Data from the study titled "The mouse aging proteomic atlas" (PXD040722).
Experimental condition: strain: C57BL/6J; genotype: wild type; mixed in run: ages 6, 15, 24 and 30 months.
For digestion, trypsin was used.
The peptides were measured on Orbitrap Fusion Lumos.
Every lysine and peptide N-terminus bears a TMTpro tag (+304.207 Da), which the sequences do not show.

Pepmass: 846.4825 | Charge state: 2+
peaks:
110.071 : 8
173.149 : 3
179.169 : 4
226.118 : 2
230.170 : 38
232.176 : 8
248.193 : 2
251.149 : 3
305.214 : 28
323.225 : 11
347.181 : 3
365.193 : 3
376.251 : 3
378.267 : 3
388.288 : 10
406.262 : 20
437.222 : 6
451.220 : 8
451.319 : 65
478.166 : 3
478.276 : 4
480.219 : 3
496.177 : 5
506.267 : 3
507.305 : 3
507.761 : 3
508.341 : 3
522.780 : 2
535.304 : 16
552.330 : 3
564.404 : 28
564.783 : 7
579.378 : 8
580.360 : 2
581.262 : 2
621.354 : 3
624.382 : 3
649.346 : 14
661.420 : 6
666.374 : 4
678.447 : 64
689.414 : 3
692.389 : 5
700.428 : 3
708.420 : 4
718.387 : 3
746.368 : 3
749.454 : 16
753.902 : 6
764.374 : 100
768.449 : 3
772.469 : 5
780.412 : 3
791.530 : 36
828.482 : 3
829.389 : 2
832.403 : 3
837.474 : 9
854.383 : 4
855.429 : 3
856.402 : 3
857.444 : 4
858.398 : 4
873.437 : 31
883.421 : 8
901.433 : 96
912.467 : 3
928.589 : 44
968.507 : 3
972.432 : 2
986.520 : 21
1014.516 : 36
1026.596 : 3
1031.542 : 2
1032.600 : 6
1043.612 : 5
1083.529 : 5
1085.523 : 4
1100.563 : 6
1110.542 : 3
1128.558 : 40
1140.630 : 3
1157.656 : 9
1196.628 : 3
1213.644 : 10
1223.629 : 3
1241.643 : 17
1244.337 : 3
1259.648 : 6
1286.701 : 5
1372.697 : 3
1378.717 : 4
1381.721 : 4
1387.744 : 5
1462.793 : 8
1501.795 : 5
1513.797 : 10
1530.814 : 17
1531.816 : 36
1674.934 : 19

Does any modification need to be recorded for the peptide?
No reportable modification.

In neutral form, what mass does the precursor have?
The neutral mass is 1690.950 Da, from (m/z − 1.00728) × 2.

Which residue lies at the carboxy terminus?
The residue is lysine (K).

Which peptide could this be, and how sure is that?
TENDHINLK
ID confidence: 99%

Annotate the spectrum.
[(451.32, "y1+"), (564.40, "y2+"), (678.45, "y3+"), (791.53, "y4+"), (928.59, "y5+"), (1043.61, "y6+"), (1157.66, "y7+"), (1286.70, "y8+"), (406.26, "b1+"), (535.30, "b2+"), (649.35, "b3+"), (764.37, "b4+"), (901.43, "b5+"), (451.22, "b5++"), (1014.52, "b6+"), (507.76, "b6++"), (1128.56, "b7+"), (564.78, "b7++"), (1241.64, "b8+"), (661.42, "y3-NH3+"), (1026.60, "y6-NH3+"), (1140.63, "y7-NH3+"), (746.37, "b4-H2O+"), (883.42, "b5-H2O+"), (1110.54, "b7-H2O+"), (1223.63, "b8-H2O+"), (378.27, "a1+"), (507.31, "a2+"), (621.35, "a3+"), (873.44, "a5+"), (986.52, "a6+"), (1100.56, "a7+"), (1213.64, "a8+"), (837.47, "parent-H2O++"), (251.15, "int HI"), (365.19, "int HIN"), (478.28, "int HINL"), (480.22, "int NDHI"), (496.18, "int ENDH"), (110.07, "immonium H"), (305.21, "intact tag")]